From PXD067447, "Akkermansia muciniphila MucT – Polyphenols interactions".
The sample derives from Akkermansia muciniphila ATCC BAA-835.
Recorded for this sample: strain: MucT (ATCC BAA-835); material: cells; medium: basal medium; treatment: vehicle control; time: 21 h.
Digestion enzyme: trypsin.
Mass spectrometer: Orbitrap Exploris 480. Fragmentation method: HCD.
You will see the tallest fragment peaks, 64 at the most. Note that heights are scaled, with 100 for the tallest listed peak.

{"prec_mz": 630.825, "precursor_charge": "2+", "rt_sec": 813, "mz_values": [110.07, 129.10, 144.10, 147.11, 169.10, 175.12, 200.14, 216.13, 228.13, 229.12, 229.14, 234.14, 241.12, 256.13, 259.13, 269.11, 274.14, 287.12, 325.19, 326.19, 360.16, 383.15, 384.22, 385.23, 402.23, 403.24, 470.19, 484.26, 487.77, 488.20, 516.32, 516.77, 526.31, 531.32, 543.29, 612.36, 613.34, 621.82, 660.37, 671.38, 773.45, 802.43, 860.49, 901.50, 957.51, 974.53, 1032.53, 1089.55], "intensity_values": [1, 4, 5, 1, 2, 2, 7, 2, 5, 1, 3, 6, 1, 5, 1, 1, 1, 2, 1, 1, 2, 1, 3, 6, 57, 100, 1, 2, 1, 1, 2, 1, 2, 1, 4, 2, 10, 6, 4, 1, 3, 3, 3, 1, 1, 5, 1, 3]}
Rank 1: VEMVMKPSPSR - 0.90
Modifications: none
Chemical formula: C53H93N15O16S2
Monoisotopic mass: 1259.6366 Da
Matched intensity: 8%
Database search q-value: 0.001
From protein: 2-alkenal reductase (Amuc_0669, B2UPX1)
Fragment assignments:
y1 175.12
b2 229.12
b3 360.16
y9++ 516.77
y5 543.29
prec-H2O++ 621.82
y6 671.38
y7 802.43
y8 901.50
y9 1032.53